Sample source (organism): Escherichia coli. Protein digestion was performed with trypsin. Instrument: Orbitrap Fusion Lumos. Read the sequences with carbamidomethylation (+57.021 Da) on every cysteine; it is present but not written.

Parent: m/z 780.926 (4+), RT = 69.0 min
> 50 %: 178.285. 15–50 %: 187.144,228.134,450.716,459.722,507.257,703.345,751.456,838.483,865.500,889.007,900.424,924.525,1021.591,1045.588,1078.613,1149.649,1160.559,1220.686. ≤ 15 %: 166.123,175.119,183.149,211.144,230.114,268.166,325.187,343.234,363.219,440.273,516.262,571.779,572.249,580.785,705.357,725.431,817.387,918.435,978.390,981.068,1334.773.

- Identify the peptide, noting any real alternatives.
  1. QCSTLLNTIELATLGATLAAGGVNPLTHKR, 0.99

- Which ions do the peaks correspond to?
  y1: 175.12
internal PL-CO: 183.15
internal PL: 211.14
internal LN: 228.13
internal GAT: 230.11
internal NPL: 325.19
y3: 440.27
b5-H2O: 572.25
b6: 703.35
y6: 751.46
b7: 817.39
y17^2: 838.48
y7: 865.50
y18^2: 889.01
b8-H2O: 900.42
b8: 918.44
y19^2: 924.53
y20^2: 981.07
y9: 1021.59
y21^2: 1045.59
y10: 1078.61
y11: 1149.65
b10: 1160.56
y12: 1220.69

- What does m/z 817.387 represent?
  The peak at m/z 817.387 is b7: the first 7 residues (QCSTLLN), charge 1+.

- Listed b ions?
  b6, b7, b8 and b10.